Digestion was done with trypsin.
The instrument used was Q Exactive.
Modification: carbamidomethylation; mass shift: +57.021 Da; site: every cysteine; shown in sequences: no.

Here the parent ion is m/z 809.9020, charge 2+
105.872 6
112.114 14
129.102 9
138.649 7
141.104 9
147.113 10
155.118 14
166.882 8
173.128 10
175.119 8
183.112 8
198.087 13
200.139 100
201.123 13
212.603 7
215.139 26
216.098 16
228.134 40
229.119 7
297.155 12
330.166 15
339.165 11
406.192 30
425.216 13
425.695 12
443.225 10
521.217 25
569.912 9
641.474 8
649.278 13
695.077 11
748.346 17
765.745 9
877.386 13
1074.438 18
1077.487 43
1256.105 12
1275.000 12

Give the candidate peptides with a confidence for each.
NINTVTVEVQDGSDK, 0.99

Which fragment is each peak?
129.102 y1-H2O; 147.113 y1; 173.128 internal TV-CO; 183.112 internal TV-H2O; 198.087 internal NT-H2O; 200.139 a2; 201.123 internal TV; 216.098 internal NT; 228.134 b2; 229.119 internal VE; 330.166 internal TVE; 406.192 y4; 425.216 b4-H2O; 443.225 b4; 521.217 y5; 649.278 y6; 748.346 y7; 877.386 y8

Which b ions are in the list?
b2 and b4.

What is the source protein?
Methyl-accepting chemotaxis protein DmcB (dmcB, S5ZLD7, Treponema pedis), residues 664 to 678.

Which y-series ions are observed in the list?
y1, y4, y5, y6, y7 and y8.